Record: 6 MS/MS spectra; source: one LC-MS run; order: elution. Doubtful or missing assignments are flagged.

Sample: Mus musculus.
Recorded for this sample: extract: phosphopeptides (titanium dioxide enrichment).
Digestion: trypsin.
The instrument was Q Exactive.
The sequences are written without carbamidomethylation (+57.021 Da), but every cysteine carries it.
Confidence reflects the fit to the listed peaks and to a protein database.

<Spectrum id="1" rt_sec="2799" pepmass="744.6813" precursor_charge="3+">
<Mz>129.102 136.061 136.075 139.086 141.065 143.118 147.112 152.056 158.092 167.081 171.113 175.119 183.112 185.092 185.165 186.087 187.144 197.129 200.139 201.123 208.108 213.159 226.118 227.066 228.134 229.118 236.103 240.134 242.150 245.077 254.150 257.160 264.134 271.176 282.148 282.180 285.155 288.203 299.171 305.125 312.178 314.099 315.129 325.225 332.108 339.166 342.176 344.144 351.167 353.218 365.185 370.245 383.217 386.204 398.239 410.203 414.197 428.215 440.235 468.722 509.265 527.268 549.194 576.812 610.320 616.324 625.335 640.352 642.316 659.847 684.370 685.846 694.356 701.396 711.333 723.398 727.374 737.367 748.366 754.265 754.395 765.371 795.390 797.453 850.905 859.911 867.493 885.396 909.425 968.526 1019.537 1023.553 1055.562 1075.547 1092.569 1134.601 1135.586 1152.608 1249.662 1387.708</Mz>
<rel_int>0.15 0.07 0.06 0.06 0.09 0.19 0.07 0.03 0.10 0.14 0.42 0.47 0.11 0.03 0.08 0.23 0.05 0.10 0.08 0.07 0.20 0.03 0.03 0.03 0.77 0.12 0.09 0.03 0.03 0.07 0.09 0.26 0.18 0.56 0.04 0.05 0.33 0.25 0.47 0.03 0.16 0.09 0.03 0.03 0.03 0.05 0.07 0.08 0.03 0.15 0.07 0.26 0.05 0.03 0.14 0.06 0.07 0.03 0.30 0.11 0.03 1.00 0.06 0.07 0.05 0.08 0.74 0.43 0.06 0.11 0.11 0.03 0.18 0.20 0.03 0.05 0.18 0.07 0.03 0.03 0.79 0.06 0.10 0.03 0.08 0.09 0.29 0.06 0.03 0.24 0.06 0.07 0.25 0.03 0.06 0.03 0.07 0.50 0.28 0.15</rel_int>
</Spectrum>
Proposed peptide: LGGAVEDSSS[Phospho]PPSTLNLSGAHR
Confidence: 95%
Other contenders: none close
Molecular formula: C89H147N28O37P
Precursor error: +0.1 ppm
Annotated peaks: 143.12 [a2], 158.09 [y1-NH3], 167.08 [int. PS-H2O], 171.11 [b2], 175.12 [y1], 183.11 [int. LS-H2O], 185.09 [int. PS], 186.09 [int. GGA], 200.14 [a3], 201.12 [int. LS], 227.07 [int. ED-H2O], 228.13 [b3], 229.12 [int. VE], 245.08 [int. ED], 271.18 [a4], 285.16 [int. GGAV], 299.17 [b4], 312.18 [y2], 314.10 [int. EDS-H2O], 332.11 [int. EDS], 344.14 [int. VED], 370.25 [a5], 383.22 [y3], 398.24 [b5], 440.24 [y4], 527.27 [y5], 576.81 [y11^2], 610.32 [int. PPSTLN], 616.32 [y12-H2O^2], 625.34 [y12^2], 640.35 [y6], 659.85 [y13-H3PO4^2], 711.33 [b8-H2O], 737.37 [y7-NH3], 754.40 [y7], 885.40 [b10-H3PO4], 968.53 [y9], 1055.56 [y10], 1134.60 [y11-H2O], 1135.59 [y11-NH3], 1152.61 [y11], 1249.66 [y12]

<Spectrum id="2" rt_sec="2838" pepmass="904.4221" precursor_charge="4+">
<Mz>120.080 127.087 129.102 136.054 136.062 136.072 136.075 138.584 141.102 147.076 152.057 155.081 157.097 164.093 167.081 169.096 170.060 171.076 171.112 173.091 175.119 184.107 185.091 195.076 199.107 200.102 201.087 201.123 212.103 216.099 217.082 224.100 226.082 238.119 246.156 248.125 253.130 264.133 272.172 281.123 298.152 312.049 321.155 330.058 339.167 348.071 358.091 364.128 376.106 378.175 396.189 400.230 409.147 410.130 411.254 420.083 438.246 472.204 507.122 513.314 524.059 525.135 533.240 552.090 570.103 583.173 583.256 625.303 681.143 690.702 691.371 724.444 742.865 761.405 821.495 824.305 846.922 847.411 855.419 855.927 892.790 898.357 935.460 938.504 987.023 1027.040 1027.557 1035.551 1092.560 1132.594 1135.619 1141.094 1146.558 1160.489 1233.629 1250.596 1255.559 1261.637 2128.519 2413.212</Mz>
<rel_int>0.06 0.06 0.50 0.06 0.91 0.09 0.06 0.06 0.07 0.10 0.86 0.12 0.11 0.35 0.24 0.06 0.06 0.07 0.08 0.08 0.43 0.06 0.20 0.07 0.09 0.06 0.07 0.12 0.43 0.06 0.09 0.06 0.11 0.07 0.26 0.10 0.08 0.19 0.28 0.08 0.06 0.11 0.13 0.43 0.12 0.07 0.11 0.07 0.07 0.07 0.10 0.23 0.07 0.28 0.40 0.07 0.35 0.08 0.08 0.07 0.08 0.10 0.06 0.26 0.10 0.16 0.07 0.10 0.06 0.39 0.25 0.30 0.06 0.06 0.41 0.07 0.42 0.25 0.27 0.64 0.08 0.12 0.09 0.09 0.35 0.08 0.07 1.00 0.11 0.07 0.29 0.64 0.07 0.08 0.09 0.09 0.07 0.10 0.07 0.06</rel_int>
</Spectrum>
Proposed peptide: QNS[Phospho]DPTSEGPGPSPNPPSWVRPDNEAPPKVPQR
Confidence: 85%
Other contenders: another sequence or form (15%)
Molecular formula: C152H233N46O55P
Precursor error: +0.2 ppm
Annotated peaks: 175.12 [y1], 212.10 [int. GPG], 226.08 [b2-NH3], 339.17 [int. PGPS], 396.19 [int. PSPN], 400.23 [y3], 411.25 [y7^2], 472.20 [int. PTSEG], 507.12 [b4-H2O], 525.14 [b4], 690.70 [y18^3], 724.44 [y6], 821.50 [y7], 892.79 [y25^3], 898.36 [b9-H3PO4], 938.50 [y16^2], 987.02 [y17^2], 1027.04 [y18-NH3^2], 1035.55 [y18^2], 1092.56 [y19^2], 1132.59 [y20-NH3^2], 1135.62 [y10], 1141.09 [y20^2], 1233.63 [y11-NH3], 1261.64 [y23^2]

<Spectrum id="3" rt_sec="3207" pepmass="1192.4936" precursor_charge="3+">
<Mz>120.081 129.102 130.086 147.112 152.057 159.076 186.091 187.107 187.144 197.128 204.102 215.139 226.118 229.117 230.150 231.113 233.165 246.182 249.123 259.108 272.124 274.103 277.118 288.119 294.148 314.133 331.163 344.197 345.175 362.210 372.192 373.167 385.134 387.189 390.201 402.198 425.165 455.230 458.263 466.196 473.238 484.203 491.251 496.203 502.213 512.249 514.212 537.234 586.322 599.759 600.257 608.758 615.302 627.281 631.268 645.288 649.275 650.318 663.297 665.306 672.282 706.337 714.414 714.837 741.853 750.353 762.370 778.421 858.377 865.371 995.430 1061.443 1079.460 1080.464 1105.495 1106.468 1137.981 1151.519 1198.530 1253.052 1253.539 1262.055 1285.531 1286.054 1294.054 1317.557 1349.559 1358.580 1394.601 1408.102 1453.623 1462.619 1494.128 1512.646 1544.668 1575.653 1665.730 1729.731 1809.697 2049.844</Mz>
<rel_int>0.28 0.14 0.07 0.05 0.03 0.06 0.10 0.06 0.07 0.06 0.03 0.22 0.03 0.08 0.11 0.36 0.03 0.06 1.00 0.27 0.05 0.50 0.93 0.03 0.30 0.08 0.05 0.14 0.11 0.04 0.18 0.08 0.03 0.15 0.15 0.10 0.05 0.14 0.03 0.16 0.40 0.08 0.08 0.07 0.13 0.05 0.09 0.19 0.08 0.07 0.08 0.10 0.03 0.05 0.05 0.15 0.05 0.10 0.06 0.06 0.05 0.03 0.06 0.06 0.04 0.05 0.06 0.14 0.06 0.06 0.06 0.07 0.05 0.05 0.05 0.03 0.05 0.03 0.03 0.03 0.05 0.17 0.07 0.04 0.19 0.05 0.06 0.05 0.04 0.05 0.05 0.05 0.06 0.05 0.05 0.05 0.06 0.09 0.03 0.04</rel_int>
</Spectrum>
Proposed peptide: EFITGDVEPTDAESAWHS[Phospho]ENEEEDKLAGDM[Oxidation]K
Confidence: 98%
Other contenders: none close
Molecular formula: C147H220N37O63PS
Precursor error: -0.5 ppm
Annotated peaks: 120.08 [F immonium], 129.10 [y1-H2O], 130.09 [y1-NH3], 147.11 [y1], 159.08 [int. TG], 187.14 [int. IT-CO], 197.13 [int. IT-H2O], 215.14 [int. IT], 229.12 [int. VE], 230.15 [y2-CH4SO], 249.12 [a2], 259.11 [b2-H2O], 272.12 [int. GDV], 274.10 [int. TGD], 277.12 [b2], 288.12 [int. TDA], 294.15 [y2], 314.13 [int. PTD], 345.18 [y3-CH4SO], 362.21 [a3], 372.19 [b3-H2O], 387.19 [int. ITGD], 390.20 [b3], 402.20 [y4-CH4SO], 466.20 [y4], 473.24 [b4-H2O], 491.25 [b4], 502.21 [int. EEDK], 514.21 [int. PTDAE], 537.23 [y5], 586.32 [y6-CH4SO], 645.29 [b6-H2O], 650.32 [y6], 663.30 [b6], 714.41 [y7-CH4SO], 762.37 [b7], 778.42 [y7], 865.37 [y15-H3PO4^2], 1151.52 [y10], 1294.05 [y23-H3PO4^2], 1358.58 [y24-H3PO4^2], 1394.60 [y12], 1408.10 [y25-H3PO4^2], 1494.13 [y27-H3PO4^2], 1544.67 [b15-H2O], 1575.65 [b28-NH3^2], 1729.73 [y15-H3PO4], 1809.70 [y15-H2O]

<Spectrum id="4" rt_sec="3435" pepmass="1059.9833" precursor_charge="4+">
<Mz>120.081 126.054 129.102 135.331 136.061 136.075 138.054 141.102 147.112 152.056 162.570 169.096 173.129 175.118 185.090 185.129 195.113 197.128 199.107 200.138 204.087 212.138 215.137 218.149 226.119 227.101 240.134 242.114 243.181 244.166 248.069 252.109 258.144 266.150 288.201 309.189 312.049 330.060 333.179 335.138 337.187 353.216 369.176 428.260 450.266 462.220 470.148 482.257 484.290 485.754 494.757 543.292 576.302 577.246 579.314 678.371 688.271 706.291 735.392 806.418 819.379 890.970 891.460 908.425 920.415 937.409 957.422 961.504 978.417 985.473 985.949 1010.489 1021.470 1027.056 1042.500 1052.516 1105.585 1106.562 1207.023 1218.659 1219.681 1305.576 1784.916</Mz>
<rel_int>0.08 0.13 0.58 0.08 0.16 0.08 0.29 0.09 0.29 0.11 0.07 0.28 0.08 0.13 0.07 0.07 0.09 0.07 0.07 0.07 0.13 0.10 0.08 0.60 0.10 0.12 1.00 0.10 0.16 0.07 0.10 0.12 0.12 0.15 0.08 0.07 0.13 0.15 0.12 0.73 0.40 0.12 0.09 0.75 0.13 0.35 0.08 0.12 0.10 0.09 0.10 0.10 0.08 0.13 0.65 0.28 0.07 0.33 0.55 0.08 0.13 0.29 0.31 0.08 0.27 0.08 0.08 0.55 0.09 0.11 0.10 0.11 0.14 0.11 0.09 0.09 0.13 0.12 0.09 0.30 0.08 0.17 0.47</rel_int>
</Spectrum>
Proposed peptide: GS[Phospho]LPPAALEPQTTVIHNPVDGIKESSDS[Phospho]TNTTIEDEDAK
Confidence: 15%
Other contenders: GSLPPAALEPQTTVIHNPVDGIKES[Phospho]SDS[Phospho]TNTTIEDEDAK (10%); GSLPPAALEPQTTVIHNPVDGIKESS[Phospho]DS[Phospho]TNTTIEDEDAK (10%); GS[Phospho]LPPAALEPQTTVIHNPVDGIKESSDST[Phospho]NTTIEDEDAK (10%); another sequence or form (55%)
Annotated peaks (best match): 129.10 [y1-H2O], 147.11 [y1], 200.14 [y2-H2O], 218.15 [y2], 240.13 [b3-H3PO4], 266.15 [int. PPA], 333.18 [y3], 337.19 [b4-H3PO4], 353.22 [int. PAAL], 369.18 [int. PVDG], 462.22 [y4], 577.25 [y5], 579.31 [int. PPAALE], 688.27 [y6-H2O], 706.29 [y6], 819.38 [y7], 920.42 [y8], 1021.47 [y9], 1207.02 [y22-H2O^2], 1305.58 [y12-H3PO4]

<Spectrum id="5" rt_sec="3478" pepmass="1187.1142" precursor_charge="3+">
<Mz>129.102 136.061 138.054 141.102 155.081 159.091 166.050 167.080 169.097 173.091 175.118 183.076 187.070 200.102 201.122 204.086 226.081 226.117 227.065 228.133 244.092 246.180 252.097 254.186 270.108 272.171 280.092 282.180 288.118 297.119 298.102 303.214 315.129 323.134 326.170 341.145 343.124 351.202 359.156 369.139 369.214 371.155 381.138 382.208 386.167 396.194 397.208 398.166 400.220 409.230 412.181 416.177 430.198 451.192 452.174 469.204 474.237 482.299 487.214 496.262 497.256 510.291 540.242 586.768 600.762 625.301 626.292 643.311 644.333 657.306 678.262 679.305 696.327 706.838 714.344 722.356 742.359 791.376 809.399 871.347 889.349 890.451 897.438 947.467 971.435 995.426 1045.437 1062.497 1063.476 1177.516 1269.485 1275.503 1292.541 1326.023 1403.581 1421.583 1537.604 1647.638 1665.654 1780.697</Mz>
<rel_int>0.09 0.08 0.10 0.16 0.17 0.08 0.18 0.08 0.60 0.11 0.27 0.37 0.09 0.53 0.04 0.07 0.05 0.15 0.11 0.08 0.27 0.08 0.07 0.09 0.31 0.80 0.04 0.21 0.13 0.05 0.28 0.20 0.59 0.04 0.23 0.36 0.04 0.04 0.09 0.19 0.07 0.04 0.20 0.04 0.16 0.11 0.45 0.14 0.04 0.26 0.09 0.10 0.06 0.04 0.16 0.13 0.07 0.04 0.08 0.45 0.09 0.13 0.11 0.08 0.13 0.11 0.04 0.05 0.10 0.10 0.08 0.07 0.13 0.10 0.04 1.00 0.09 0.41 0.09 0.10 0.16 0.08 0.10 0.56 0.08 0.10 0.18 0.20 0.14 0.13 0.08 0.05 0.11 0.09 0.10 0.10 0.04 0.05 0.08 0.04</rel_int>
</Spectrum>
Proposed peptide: AQDATAGVLWNEEDT[Phospho]DEDEDDDGVS[Phospho]PESHPR
Confidence: 99%
Other contenders: none close
Molecular formula: C138H205N39O68P2
Precursor error: -1.4 ppm
Annotated peaks: 155.08 [int. AT-H2O], 159.09 [W immonium], 173.09 [int. AT], 175.12 [y1], 183.08 [b2-NH3], 187.07 [int. DA], 200.10 [b2], 228.13 [int. AGV], 244.09 [int. QD], 270.11 [int. DAT-H2O], 272.17 [y2], 288.12 [int. DAT], 297.12 [b3-H2O], 298.10 [b3-NH3], 315.13 [b3], 359.16 [int. DATA], 369.14 [b4-NH3], 386.17 [b4], 396.19 [y7-H3PO4^2], 409.23 [y3], 416.18 [int. QDAT], 451.19 [int. PESH], 469.20 [b5-H2O], 474.24 [y9-H3PO4^2], 487.21 [b5], 496.26 [y4], 540.24 [b6-H2O], 625.30 [y5], 696.33 [b8-H2O], 714.34 [b8], 722.36 [y6], 791.38 [y7-H3PO4], 871.35 [y7-H2O], 889.35 [y7], 890.45 [y8-H3PO4], 947.47 [y9-H3PO4], 1045.44 [y9], 1062.50 [y10-H3PO4], 1177.52 [y11-H3PO4], 1275.50 [y11], 1292.54 [y12-H3PO4], 1421.58 [y13-H3PO4], 1665.65 [y15-H3PO4], 1780.70 [y16-H3PO4]

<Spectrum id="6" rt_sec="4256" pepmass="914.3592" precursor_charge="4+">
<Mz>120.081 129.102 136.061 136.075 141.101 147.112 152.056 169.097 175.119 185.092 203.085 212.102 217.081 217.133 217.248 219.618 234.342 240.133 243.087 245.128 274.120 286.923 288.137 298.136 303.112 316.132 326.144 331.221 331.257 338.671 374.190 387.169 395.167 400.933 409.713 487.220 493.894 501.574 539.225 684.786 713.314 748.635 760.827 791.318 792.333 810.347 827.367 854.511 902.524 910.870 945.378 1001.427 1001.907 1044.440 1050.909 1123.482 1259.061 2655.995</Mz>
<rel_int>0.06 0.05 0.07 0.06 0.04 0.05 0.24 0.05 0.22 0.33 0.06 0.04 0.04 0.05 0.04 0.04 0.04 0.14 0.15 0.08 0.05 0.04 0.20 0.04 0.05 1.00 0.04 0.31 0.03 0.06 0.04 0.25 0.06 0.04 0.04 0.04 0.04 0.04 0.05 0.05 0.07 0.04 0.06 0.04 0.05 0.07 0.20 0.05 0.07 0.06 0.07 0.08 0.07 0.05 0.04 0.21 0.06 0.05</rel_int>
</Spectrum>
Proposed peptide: [Acetyl]-AAMAPGGGGS[Phospho]GSGVNPFLS[Phospho]DSDEDDDEVAATEDRR
Confidence: 20%
Other contenders: [Acetyl]-AAMAPGGGGSGS[Phospho]GVNPFLS[Phospho]DSDEDDDEVAATEDRR (20%); [Acetyl]-AAMAPGGGGS[Phospho]GSGVNPFLSDS[Phospho]DEDDDEVAATEDRR (15%); [Acetyl]-AAMAPGGGGSGS[Phospho]GVNPFLSDS[Phospho]DEDDDEVAATEDRR (15%); another sequence or form (30%)
Annotated peaks (best match): 120.08 [F immonium], 141.10 [int. AP-CO], 169.10 [int. AP], 175.12 [y1], 185.09 [b2], 203.09 [int. AM], 212.10 [int. NP], 217.13 [int. PF-CO], 245.13 [int. PF], 274.12 [int. AMA], 288.14 [a3], 316.13 [b3], 326.14 [int. PGGGG], 331.22 [y2], 338.67 [y5^2], 374.19 [y6^2], 387.17 [b4], 409.71 [y7^2], 760.83 [y13^2]